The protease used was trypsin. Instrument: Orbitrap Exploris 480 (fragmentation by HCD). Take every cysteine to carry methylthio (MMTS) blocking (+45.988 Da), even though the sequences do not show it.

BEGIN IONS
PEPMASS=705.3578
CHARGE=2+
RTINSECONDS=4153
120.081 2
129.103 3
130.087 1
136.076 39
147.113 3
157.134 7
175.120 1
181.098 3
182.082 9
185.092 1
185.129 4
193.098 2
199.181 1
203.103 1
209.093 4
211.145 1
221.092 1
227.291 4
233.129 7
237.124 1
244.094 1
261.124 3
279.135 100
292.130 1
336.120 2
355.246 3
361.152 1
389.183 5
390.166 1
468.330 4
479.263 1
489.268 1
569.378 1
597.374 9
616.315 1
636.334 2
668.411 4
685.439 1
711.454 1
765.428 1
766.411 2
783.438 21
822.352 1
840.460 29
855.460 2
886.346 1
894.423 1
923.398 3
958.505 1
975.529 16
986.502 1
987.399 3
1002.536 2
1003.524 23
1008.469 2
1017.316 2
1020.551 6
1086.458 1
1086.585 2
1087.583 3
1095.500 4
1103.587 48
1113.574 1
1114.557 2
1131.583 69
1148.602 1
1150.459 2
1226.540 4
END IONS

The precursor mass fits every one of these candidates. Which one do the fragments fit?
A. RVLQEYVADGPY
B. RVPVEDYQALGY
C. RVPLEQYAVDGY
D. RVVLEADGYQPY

D fits best. The counts of b and y ions that match are 3 for A, 1 for B, 2 for C and 10 for D.

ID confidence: 0.99
Annotated peaks: immonium Y 136.076, y1 182.082, int. GY-CO 193.098, int. GY 221.092, int. ADG 244.094, y2-H2O 261.124, y2 279.135, int. YQ 292.130, int. DGY 336.120, b3 355.246, y3-H2O 389.183, y3-NH3 390.166, b4 468.330, a5 569.378, b5 597.374, b6 668.411, b7-H2O 765.428, b7-NH3 766.411, b7 783.438, b8 840.460, a9 975.529, b9-NH3 986.502, b9 1003.524, a10 1103.587, b10-H2O 1113.574, b10-NH3 1114.557, b10 1131.583